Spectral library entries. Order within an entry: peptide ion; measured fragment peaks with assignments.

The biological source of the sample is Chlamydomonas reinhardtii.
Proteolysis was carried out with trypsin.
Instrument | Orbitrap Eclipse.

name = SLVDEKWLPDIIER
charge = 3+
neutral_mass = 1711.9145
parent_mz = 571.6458
#mz, int, Ion
173.128, 100, a2
742.410, 87, y6
756.906, 71, y12^2
181.515, 71, 
201.123, 47, b2
530.330, 44, y4
371.709, 41, y6^2
1041.572, 31, y8
727.385, 31, 
707.372, 30, y11^2
971.517, 25, b8
855.492, 20, y7
858.436, 19, b7
645.358, 18, y5
181.520, 17, 
1415.282, 15, 
1446.692, 14, 
975.899, 13, 
831.772, 13, 
997.380, 13, 
1989.588, 13, 
274.084, 13, 
300.191, 12, b3
1632.301, 12, 
258.145, 12, int. EK
706.914, 11, 
509.894, 11, 
202.504, 11, 
222.069, 10, 
237.915, 9, 
206.582, 9, 
178.173, 9, 
191.271, 9, 
158.133, 9, 
161.547, 8, 
//
Confidence: 0.99

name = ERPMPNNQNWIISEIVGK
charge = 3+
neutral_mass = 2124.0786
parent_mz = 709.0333
#mz, int, Ion
745.445, 100, y7
858.529, 67, y8
634.286, 53, b10^2
632.361, 46, y6
514.244, 39, b4
703.358, 33, precursor-17^3
1081.484, 31, b9
204.134, 28, y2
159.091, 27, imm W
1044.608, 27, y9
286.151, 25, b2
1158.652, 22, y10
303.203, 20, y3
690.827, 19, b11^2
541.246, 18, b9^2
484.224, 17, b8^2
269.124, 14, b2-17
839.383, 14, b7
625.773, 14, b10-17^2
967.441, 13, b8
496.234, 12, b4-18
668.317, 12, 
443.250, 12, int. IISE
620.288, 12, 
181.515, 12, 
611.775, 11, 
725.340, 11, b6
330.166, 10, int. ISE
1267.564, 10, b10
416.287, 9, y4
698.018, 9, 
682.314, 8, b11-17^2
420.195, 8, b7^2
545.330, 8, y5
846.900, 8, b14-17^2
486.250, 8, a4
625.281, 7, b10-18^2
920.475, 7, y16^2
532.733, 7, b9-17^2
806.427, 7, y14^2
411.682, 7, b7-17^2
697.685, 6, 
747.369, 6, b12^2
301.130, 5, int. NW
1064.461, 5, b9-17
522.808, 5, y9^2
429.234, 4, int. SEIV
542.318, 4, 
659.809, 4, 
603.263, 4, 
186.123, 4, y2-18
243.108, 4, int. NQ
673.802, 4, 
1250.540, 4, b10-17
634.853, 4, y11-18^2
309.119, 4, 
568.248, 4, int. PNNQN
961.483, 4, b16^2
229.100, 4, int. PM
524.220, 4, 
551.221, 4, 
312.155, 4, int. ISE-18
738.856, 4, b12-17^2
617.761, 4, 
838.385, 4, 
676.831, 4, 
428.709, 4, 
373.226, 4, y7^2
617.260, 4, 
272.175, 4, int. WI-28
454.204, 4, int. PNNQ
697.351, 4, 
520.239, 4, 
1380.649, 4, b11
273.135, 3, int. NW-28
532.240, 3, b9-18^2
878.471, 3, 
1053.491, 3, a9
556.335, 3, 
856.408, 3, 
707.330, 3, b6-18
226.082, 3, 
737.299, 3, 
212.103, 3, int. PN
420.151, 3, 
745.484, 3, 
754.326, 3, int. PNNQNW
227.175, 3, int. II
1363.626, 3, b11-17
1239.568, 3, a10
977.538, 3, 
300.171, 3, int. WI
579.830, 3, y10^2
911.950, 3, b15^2
467.198, 3, 
415.255, 3, 
655.302, 3, 
414.214, 3, int. NWI
217.082, 3, int. SE
411.189, 3, b7-18^2
//
Confidence: 0.99

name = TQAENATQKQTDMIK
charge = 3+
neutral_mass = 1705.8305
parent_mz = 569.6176
#mz, int, Ion
739.369, 100, y13^2
230.114, 34, b2
563.943, 14, precursor-17^3
703.850, 13, y12^2
195.076, 13, 
794.886, 10, y14-17^2
543.591, 10, 
639.329, 8, y11^2
391.238, 6, y3
563.614, 5, precursor-18^3
529.931, 5, 
735.370, 5, y6
863.465, 5, y7
212.103, 5, b2-18
301.151, 5, b3
607.312, 4, y5
803.398, 4, y14^2
730.364, 4, y13-18^2
557.939, 4, 
1092.570, 4, y9
260.197, 3, y2
1087.500, 3, 
202.119, 3, a2
546.789, 3, y9^2
991.523, 3, y8
717.359, 3, y6-18
582.308, 3, y10^2
535.935, 2, y14^3
695.344, 2, y12-17^2
694.845, 2, y12-18^2
315.130, 2, int. AEN
506.264, 2, y4
181.514, 2, 
201.087, 2, int. AE
1218.540, 2, 
186.087, 2, int. NA
1277.651, 2, y11
432.236, 2, y7^2
1331.626, 2, 
213.087, 1, b2-17
615.273, 1, b6
658.807, 1, b12^2
630.819, 1, y11-17^2
386.167, 1, int. AENA
537.920, 1, 
155.081, 1, int. AT-18
552.268, 1, 
1163.608, 1, y10
178.050, 1, 
794.393, 1, y14-18^2
173.092, 1, int. AT
974.499, 1, y8-17
497.199, 1, 
785.881, 1, 
598.247, 1, b6-17
871.426, 1, 
604.276, 1, 
//
Confidence: 0.99